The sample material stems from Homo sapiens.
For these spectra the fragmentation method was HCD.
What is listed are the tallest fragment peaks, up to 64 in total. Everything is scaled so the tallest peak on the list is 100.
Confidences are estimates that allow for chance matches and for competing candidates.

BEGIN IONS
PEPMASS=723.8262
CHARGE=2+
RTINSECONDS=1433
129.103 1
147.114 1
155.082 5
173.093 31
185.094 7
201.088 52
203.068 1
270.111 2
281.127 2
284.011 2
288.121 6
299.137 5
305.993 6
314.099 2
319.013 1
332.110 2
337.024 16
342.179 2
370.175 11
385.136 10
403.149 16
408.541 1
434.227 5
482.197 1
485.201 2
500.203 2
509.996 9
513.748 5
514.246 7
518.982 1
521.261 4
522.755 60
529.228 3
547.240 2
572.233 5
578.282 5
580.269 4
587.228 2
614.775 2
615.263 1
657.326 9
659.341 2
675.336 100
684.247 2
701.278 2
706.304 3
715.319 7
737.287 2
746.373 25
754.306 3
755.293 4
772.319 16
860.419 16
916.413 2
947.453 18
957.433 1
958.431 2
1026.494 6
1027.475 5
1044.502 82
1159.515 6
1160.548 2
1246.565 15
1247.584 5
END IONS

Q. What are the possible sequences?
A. AESDPSNAPGSGTEK
Chance of being right: 99%

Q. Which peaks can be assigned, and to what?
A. 147.114 (y1); 434.227 (y4); 521.261 (y5); 578.282 (y6); 675.336 (y7); 746.373 (y8); 860.419 (y9); 947.453 (y10); 1044.502 (y11); 522.755 (y11^2); 580.269 (y12^2); 1246.565 (y13); 201.088 (b2); 288.121 (b3); 403.149 (b4); 500.203 (b5); 701.278 (b7); 772.319 (b8); 129.103 (y1-18); 657.326 (y7-18); 1026.494 (y11-18); 1027.475 (y11-17); 513.748 (y11-18^2); 514.246 (y11-17^2); 614.775 (y13-18^2); 270.111 (b3-18); 385.136 (b4-18); 482.197 (b5-18); 684.247 (b7-17); 754.306 (b8-18); 755.293 (b8-17); 173.093 (a2); 715.319 (precursor-17^2); 155.082 (int. PG); 185.094 (int. PS); 203.068 (int. SD); 281.127 (int. PSN-18); 299.137 (int. PSN); 314.099 (int. ESD-18); 332.110 (int. ESD); 370.175 (int. PSNA); 529.228 (int. PGSGTE)

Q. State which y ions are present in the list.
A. y1, y4, y5, y6, y7, y8, y9, y10, y11, y12 and y13.

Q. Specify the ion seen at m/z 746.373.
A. Ion: y8. m/z: 746.373. Corresponds to the last 8 residues (APGSGTEK), charge 1+.